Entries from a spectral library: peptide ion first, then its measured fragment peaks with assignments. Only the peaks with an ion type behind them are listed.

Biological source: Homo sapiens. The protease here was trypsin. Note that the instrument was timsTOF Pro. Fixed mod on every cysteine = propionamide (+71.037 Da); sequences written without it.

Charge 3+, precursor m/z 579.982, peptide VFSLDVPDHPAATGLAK
219.151 [11.2] "a2"
247.146 [11.9] "b2"
316.152 [51.8] "internal-SLD"
316.169 [7.5] "b3-H2O"
334.177 [8.6] "b3"
350.145 [12.2] "internal-PDH"
364.723 [7.9] "y8^2"
398.206 [9.5] "internal-PAATG"
433.252 [15.7] "y9^2"
463.219 [9.5] "internal-FSLD"
489.303 [15.7] "y5"
511.288 [12.1] "internal-PAATGL"
518.238 [7.0] "internal-PDHPA"
539.292 [51.4] "y11^2"
560.341 [8.6] "y6"
588.824 [32.0] "y12^2"
589.268 [12.8] "internal-PDHPAA"
646.331 [10.6] "y13^2"
728.429 [100.0] "y8"
746.390 [19.7] "y15^2"
865.487 [16.7] "y9"
980.509 [8.5] "y10"
981.505 [8.8] "y10 M+1"
1077.568 [87.3] "y11"
Match confidence: very high, 99%

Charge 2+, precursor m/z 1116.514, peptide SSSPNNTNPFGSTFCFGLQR
473.288 [40.1] "y4"
587.245 [45.7] "b6"
620.351 [47.5] "y5"
670.283 [17.4] "b7-H2O"
671.255 [17.2] "b7-NH3"
688.288 [33.1] "b7"
784.326 [37.7] "b8-H2O"
794.395 [51.7] "y6"
802.329 [100.0] "b8"
899.387 [16.2] "b9"
941.475 [51.6] "y7"
985.964 [91.5] "y17^2"
1020.974 [17.2] "y18-NH3^2"
1029.429 [16.5] "b10-NH3"
1029.485 [20.6] "y18^2"
1042.508 [23.8] "y8"
1046.451 [16.3] "b10"
1107.515 [81.4] "parent-H2O^2"
1129.552 [20.0] "y9"
1186.568 [44.0] "y10"
1333.616 [12.7] "y11"
1430.682 [16.3] "y12"
Match confidence: very high, 99%

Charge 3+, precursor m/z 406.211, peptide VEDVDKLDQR
286.153 [4.7] "y2-NH3"
303.179 [60.1] "y2"
330.130 [6.5] "internal-DVD"
330.200 [4.7] "y5^2"
418.208 [16.1] "y3"
437.247 [5.9] "y7^2"
494.755 [14.1] "y8^2"
531.288 [71.2] "y4"
550.274 [12.9] "y9-H2O^2"
559.278 [10.8] "y9^2"
659.384 [45.3] "y5"
686.334 [7.4] "b6"
757.384 [6.3] "y6-NH3"
774.410 [100.0] "y6"
873.472 [5.5] "y7"
Match confidence: very high, 99%